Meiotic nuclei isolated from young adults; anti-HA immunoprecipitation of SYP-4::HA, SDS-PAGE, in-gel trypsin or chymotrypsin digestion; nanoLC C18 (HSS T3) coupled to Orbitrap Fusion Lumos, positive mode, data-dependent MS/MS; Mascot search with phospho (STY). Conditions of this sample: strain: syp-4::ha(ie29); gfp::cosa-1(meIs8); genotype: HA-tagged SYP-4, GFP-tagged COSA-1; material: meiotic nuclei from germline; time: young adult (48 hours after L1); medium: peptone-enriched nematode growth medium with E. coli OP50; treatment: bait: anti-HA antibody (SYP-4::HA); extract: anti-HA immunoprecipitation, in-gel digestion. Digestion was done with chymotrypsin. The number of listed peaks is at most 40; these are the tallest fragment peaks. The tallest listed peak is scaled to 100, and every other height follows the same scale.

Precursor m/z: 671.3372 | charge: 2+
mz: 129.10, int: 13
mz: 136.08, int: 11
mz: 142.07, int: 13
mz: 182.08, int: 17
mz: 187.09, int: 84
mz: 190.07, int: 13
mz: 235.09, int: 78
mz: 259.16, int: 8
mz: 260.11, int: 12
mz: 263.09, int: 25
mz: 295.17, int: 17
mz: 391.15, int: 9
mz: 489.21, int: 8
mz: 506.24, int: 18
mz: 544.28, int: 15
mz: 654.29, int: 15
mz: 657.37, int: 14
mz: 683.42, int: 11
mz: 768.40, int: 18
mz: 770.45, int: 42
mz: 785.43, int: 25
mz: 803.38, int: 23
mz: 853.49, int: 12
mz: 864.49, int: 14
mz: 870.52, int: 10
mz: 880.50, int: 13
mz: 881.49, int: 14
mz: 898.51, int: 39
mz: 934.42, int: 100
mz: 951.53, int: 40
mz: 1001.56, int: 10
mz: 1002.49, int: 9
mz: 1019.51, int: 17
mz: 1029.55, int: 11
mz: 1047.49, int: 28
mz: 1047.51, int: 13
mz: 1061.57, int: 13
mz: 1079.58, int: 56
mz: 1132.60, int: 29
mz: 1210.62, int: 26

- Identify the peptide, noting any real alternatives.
  MMQSGRKDILY (99%)

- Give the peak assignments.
  - immonium Y, 136.08
- y1, 182.08
- a2, 235.09
- internal MQ, 260.11
- b2, 263.09
- y2, 295.17
- b3, 391.15
- y7, 864.49
- b8, 934.42
- y8, 951.53
- a9, 1019.51
- b9, 1047.51
- y9-H2O, 1061.57
- y9, 1079.58
- y10, 1210.62

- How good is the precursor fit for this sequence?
  The theoretical value, m/z 671.3363, yields a relative error of +1.3 ppm.

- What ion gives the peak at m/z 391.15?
  m/z 391.15 = b3; the first 3 residues (MMQ), charge 1+.

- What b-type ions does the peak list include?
  b2, b3, b8 and b9.

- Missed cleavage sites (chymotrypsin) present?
  The peptide has 1, after L10.